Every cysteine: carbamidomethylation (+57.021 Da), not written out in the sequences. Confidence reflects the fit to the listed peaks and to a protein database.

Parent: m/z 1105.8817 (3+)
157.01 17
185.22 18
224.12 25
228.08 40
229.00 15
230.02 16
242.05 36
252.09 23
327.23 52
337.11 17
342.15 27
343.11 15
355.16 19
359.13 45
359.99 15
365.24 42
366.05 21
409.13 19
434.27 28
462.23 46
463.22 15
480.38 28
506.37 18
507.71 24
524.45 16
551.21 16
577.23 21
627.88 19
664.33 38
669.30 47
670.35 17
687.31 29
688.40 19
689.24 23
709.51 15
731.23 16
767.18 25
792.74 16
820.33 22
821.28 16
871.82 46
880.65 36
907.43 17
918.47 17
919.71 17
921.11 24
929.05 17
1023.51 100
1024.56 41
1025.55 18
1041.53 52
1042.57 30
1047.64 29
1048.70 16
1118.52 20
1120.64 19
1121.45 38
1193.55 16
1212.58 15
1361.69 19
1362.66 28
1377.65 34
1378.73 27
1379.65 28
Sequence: LNNLSPASHLASSSPPPGLPSGLPSGLPSGS(ph)PSR (confidence 0.65); or LNNLSPASHLASSSPPPGLPSGLPSGLPS(ph)GSPSR (confidence 0.20)
The peaks do not settle the modification site.
Precursor neutral mass: 3314.623 Da
Annotation (best match):
y11-H3PO4	1023.51
b22++	1041.53
y7-H3PO4	669.30
y18++	871.82
y3	359.13
b2	228.08
y11	1121.45
y8	880.65
y15-H3PO4	1377.65
b14-NH3	1362.66
b14	1379.65
b3	342.15
y7	767.18
b19++	921.11
b11	1118.52
b14-H2O or y14-NH3	1361.69
y1-H2O	157.01
y13-H3PO4	1193.55
y3 isotope	359.99

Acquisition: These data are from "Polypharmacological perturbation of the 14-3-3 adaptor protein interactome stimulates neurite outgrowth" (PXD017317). Source organism: Rattus norvegicus. Conditions of this sample: material: cortical neuron lysate; time: 7 days in vitro; extract: GST-14-3-3 epsilon pull-down. For digestion, trypsin was used. Instrument for these spectra: Orbitrap Fusion. Fragment tolerance: 0.5 m/z.